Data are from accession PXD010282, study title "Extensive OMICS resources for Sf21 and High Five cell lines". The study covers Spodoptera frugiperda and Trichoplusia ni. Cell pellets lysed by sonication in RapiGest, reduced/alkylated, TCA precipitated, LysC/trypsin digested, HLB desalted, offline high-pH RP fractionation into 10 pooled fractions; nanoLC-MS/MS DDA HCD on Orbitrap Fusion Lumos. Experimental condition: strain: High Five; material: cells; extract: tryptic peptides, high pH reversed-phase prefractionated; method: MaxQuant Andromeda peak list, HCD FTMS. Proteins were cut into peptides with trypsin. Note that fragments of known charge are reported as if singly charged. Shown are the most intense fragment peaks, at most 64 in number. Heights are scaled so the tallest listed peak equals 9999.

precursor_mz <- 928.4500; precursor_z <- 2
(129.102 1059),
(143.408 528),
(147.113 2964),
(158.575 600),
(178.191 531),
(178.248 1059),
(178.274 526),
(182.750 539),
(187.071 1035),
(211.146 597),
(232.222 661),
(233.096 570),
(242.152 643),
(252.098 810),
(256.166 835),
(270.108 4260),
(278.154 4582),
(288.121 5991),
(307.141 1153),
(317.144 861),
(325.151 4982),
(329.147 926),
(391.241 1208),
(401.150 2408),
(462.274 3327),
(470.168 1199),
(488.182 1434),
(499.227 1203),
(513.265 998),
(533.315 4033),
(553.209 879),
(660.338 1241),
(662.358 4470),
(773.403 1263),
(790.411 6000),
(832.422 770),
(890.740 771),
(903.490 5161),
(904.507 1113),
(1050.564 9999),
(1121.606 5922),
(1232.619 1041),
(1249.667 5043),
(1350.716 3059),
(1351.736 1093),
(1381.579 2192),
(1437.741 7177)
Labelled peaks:
* 129.102 = y_1-H2O+
* 147.113 = y_1+
* 187.071 = b_2+
* 233.096 = internal-TM
* 242.152 = internal-LQ
* 256.166 = internal-AAI
* 270.108 = b_3-H2O+
* 278.154 = y_2+
* 288.121 = b_3+
* 317.144 = internal-STQ
* 329.147 = internal-QEA
* 391.241 = y_3+
* 401.150 = b_4-H2O+
* 462.274 = y_4+
* 488.182 = b_5-H2O+
* 533.315 = y_5+
* 662.358 = y_6+
* 790.411 = y_7+
* 903.490 = y_8+
* 1050.564 = y_9+
* 1121.606 = y_10+
* 1232.619 = y_11-NH3+
* 1249.667 = y_11+
* 1350.716 = y_12+
* 1437.741 = y_13+
Putative peptide: EGTMSTQAFLQEAAIMK
Confidence in the match: 99%
Not ruled out: -
Modifications: none
Error: -0.1 ppm
Bond coverage: 15 of 16
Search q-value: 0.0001